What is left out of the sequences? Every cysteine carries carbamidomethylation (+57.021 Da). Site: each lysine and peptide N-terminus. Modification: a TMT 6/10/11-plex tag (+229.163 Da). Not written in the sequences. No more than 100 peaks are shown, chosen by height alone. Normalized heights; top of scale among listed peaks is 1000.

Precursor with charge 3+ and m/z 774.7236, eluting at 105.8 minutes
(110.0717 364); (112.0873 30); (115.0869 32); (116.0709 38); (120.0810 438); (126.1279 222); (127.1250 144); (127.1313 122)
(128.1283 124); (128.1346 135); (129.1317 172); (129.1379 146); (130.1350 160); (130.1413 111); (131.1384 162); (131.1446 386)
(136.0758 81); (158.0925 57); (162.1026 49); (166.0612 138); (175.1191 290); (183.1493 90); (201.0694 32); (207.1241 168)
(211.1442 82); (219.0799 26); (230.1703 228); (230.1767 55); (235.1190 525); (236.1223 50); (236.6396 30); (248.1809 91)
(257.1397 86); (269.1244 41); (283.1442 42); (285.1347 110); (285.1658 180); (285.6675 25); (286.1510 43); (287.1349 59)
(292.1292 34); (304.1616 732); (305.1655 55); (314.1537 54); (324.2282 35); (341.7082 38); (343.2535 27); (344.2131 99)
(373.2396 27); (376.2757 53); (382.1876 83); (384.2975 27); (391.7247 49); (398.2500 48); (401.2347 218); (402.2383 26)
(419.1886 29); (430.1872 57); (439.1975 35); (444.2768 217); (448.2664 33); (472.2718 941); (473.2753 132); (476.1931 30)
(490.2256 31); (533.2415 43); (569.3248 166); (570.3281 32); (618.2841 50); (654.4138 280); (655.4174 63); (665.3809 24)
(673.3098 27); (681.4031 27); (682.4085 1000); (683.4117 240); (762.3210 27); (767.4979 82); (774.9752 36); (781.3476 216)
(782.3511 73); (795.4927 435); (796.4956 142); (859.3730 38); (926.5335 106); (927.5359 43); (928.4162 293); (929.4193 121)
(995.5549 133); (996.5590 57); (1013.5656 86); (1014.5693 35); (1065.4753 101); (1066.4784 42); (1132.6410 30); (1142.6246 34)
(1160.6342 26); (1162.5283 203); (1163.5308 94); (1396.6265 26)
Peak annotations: 175.1191 -> y(1)+; 304.1616 -> y(2)+; 419.1886 -> y(3)+; 490.2256 -> y(4)+; 618.2841 -> y(5)+; 781.3476 -> y(6)+; 928.4162 -> y(7)+; 1065.4753 -> y(8)+; 533.2415 -> y(8)++; 1162.5283 -> y(9)+; 1396.6265 -> y(11)+; 344.2131 -> b(1)+; 401.2347 -> b(2)+; 472.2718 -> b(3)+; 569.3248 -> b(4)+; 682.4085 -> b(5)+; 795.4927 -> b(6)+; 926.5335 -> b(7)+; 1013.5656 -> b(8)+; 1160.6342 -> b(9)+; 158.0925 -> y(1)-NH3+; 286.1510 -> y(2)-H2O+; 287.1349 -> y(2)-NH3+; 665.3809 -> b(5)-NH3+; 995.5549 -> b(8)-H2O+; 1142.6246 -> b(9)-H2O+; 373.2396 -> a(2)+; 444.2768 -> a(3)+; 654.4138 -> a(5)+; 767.4979 -> a(6)+; 1132.6410 -> a(9)+; 183.1493 -> int PI-CO; 201.0694 -> int MS-H2O; 207.1241 -> int PH-CO; 211.1442 -> int PI; 219.0799 -> int MS; 235.1190 -> int PH; 257.1397 -> int HF-CO; 285.1347 -> int HF; 292.1292 -> int YQ; 324.2282 -> int PII; 382.1876 -> int FPH; 439.1975 -> int FYQ; 673.3098 -> int PHFYQ; 110.0717 -> imm(H); 112.0873 -> imm(R-NH3); 120.0810 -> imm(F); 136.0758 -> imm(Y); 230.1703 -> cleaved tag; 126.1279 -> reporter ion; 127.1250 -> reporter ion; 127.1313 -> reporter ion; 128.1283 -> reporter ion; 128.1346 -> reporter ion; 129.1317 -> reporter ion; 129.1379 -> reporter ion; 130.1350 -> reporter ion; 130.1413 -> reporter ion; 131.1384 -> reporter ion; 131.1446 -> reporter ion; 236.1223 -> int PH M+1; 305.1655 -> y(2)+ M+1; 402.2383 -> b(2)+ M+1; 473.2753 -> b(3)+ M+1; 570.3281 -> b(4)+ M+1; 655.4174 -> a(5)+ M+1; 683.4117 -> b(5)+ M+1; 782.3511 -> y(6)+ M+1; 796.4956 -> b(6)+ M+1; 927.5359 -> b(7)+ M+1; 929.4193 -> y(7)+ M+1; 996.5590 -> b(8)-H2O+ M+1; 1014.5693 -> b(8)+ M+1; 1066.4784 -> y(8)+ M+1; 1163.5308 -> y(9)+ M+1
Sequence: NGAPIIMSFPHFYQADER - 99%
Modifications: only the fixed ones; Calculated monoisotopic mass: 2321.1466 Da; Precursor error: +1.0 ppm; Backbone bonds with an ion: 17 of 17; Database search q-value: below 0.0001; Organism: Homo sapiens; Observed mass: 2321.149 Da

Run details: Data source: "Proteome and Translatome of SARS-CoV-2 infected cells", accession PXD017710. Source organism: Homo sapiens. Sample details: run type: fraction series; material: cells; fraction: 6. Protein digestion was performed with trypsin. Peptides were fragmented with HCD and the spectra were recorded on Q Exactive HF.